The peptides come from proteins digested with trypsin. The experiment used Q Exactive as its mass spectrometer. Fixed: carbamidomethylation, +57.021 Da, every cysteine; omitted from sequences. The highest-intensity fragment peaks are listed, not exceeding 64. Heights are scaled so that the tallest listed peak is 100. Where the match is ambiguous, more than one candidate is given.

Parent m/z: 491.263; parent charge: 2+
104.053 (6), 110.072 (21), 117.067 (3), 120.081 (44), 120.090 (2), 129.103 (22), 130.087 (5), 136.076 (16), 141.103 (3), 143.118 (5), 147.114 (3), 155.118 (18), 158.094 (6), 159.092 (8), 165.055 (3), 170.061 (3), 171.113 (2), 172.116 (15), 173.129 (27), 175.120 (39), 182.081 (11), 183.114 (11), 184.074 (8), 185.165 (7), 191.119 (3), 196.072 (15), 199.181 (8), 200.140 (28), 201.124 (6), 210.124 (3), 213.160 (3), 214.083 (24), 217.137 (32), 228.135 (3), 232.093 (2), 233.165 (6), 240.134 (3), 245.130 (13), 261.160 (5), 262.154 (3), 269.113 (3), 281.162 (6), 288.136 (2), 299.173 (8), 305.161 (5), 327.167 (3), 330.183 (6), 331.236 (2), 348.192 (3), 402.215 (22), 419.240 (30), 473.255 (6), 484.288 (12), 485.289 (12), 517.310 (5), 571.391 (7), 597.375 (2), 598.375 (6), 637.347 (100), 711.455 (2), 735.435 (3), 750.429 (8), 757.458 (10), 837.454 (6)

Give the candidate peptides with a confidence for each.
GSSIFAPFR
Est. probability: 99%

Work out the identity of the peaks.
a2 117.067, F immonium 120.081, y1-NH3 158.094, internal-SI-CO 173.129, y1 175.120, internal-SI-H2O 183.114, internal-SI 201.124, b3-H2O 214.083, b3 232.093, internal-IF-CO 233.165, internal-PF 245.130, internal-IF 261.160, y2-NH3 305.161, b4-H2O 327.167, internal-SIF-H2O 330.183, internal-SIF 348.192, y3-NH3 402.215, y3 419.240, y4-NH3 473.255, y5 637.347, y6 750.429, y7 837.454

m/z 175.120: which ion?
At m/z 175.120 the ion is y1, which denotes the last residue (R), charge 1+.